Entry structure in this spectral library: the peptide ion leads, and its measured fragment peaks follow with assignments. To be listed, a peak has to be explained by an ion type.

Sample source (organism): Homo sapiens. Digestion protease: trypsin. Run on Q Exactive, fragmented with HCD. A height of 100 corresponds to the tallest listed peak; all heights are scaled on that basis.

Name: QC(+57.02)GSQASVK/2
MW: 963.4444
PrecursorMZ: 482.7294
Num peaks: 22
101.071 12 a1+
129.102 100 y1-H2O+
130.086 26 y1-NH3+
133.043 3 imm(C(cam))
147.113 51 y1+
246.181 11 y2+
258.144 4 y5-NH3++
272.070 16 b2-NH3+
329.091 3 b3-NH3+
333.212 17 y3+
404.249 9 y4+
473.722 37 precursor-H2O++
515.281 9 y5-NH3+
532.304 4 y5+
543.199 4 b5-H2O+
614.232 9 b6-H2O+
619.341 11 y6+
658.348 5 y7-H2O+
659.338 3 y7-NH3+
676.361 46 y7+
701.266 10 b7-H2O+
836.390 11 y8+
Confidence: 0.99

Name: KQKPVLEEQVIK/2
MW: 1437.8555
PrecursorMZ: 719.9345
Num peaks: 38
101.071 6 imm(Q)
129.102 73 y1-H2O+
130.086 6 y1-NH3+
147.113 16 y1+
197.128 2 internal PV
239.150 48 b2-H2O+
240.134 48 b2-NH3+
242.185 5 y2-H2O+
257.161 21 b2+
260.197 14 y2+
359.264 2 y3+
385.255 17 b3+
439.254 5 internal PVLE
486.217 2 internal EEQV
487.323 5 y4+
527.811 2 y9++
540.804 6 b9++
568.296 2 internal PVLEE
590.340 8 b10++
591.858 13 y10++
616.363 7 y5+
646.880 5 b11++
647.382 7 b11++ isotope
694.459 2 b6+
696.351 9 internal PVLEEQ
710.924 2 precursor-H2O++
711.423 5 precursor-NH3++
745.407 6 y6+
858.492 14 y7+
952.545 2 b8+
957.560 5 y8+
1036.600 2 y9-H2O+
1054.613 100 y9+
1080.602 6 b9+
1179.677 9 b10+
1182.705 26 y10+
1293.749 8 y11-NH3+
1310.765 2 y11+
Confidence: 0.99